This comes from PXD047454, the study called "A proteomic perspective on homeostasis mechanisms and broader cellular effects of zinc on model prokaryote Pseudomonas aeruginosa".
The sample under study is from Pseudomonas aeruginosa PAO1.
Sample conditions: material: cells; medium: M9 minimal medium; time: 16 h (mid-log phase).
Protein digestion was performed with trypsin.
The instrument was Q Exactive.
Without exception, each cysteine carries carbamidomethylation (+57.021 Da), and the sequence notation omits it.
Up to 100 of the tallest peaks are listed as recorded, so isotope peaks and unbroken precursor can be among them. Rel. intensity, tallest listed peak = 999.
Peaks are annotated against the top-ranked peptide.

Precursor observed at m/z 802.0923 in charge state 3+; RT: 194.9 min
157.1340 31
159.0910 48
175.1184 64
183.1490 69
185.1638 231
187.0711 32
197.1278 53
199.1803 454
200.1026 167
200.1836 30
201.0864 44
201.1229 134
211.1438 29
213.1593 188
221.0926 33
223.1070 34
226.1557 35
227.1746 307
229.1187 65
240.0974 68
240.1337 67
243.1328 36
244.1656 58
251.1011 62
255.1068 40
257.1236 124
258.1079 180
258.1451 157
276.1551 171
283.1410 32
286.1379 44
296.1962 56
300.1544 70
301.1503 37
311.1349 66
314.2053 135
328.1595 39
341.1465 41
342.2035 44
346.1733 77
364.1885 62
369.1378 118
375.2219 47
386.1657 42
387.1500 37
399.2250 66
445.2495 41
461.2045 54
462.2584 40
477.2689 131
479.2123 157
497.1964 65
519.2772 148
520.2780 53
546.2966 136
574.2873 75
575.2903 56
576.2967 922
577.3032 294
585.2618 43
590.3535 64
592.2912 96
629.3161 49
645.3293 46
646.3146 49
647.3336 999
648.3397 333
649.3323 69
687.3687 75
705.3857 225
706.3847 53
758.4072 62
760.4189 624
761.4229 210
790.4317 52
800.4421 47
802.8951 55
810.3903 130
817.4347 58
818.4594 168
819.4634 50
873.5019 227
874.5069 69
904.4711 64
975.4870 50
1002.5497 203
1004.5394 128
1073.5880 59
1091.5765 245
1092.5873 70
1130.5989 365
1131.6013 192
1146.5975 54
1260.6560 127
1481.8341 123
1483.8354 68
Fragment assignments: y7 647.3336 | y6 576.2967 | y8 760.4189 | a2 199.1803 | y12 1130.5989 | y7 M+1 648.3397 | b2 227.1746 | y6 M+1 577.3032 | y9 873.5019 | b6 705.3857 | y8 M+1 761.4229 | y10 1002.5497 | y12 M+1 1131.6013 | internal QE 258.1079 | y2 276.1551 | b7 818.4594 | internal AQ 200.1026 | internal SYLD 479.2123 | y2-H2O 258.1451 | y5 519.2772 | b3 314.2053 | internal LS 201.1229 | b4 477.2689 | internal QQ 257.1236 | internal LSY-H2O 346.1733 | b6-H2O 687.3687 | internal DIA 300.1544 | y9 M+1 874.5069 | internal QE-H2O 240.0974 | internal LD 229.1187 | b5 590.3535 | internal SY 251.1011 | internal LSY 364.1885 | y11 1073.5880 | b3-H2O 296.1962 | b6 M+1 706.3847 | y5 M+1 520.2780 | b7 M+1 819.4634 | y7-H2O 629.3161 | y3 375.2219 | b7-H2O 800.4421 | internal AE 201.0864 | internal LDI 342.2035 | internal QQE 386.1657 | y4 462.2584 | internal AQQ 328.1595 | internal GGSV 301.1503 | internal EGAE 387.1500 | internal EL 243.1328 | internal SY-CO 223.1070 | internal EG 187.0711 | a2 M+1 200.1836
Sequences that fit:
- ILSYLDIAQQEGAELLAGGSVEK: very high
Chemical formula: C106H174N26O37
Theoretical neutral mass: 2403.2533 Da
Explained intensity: 72%
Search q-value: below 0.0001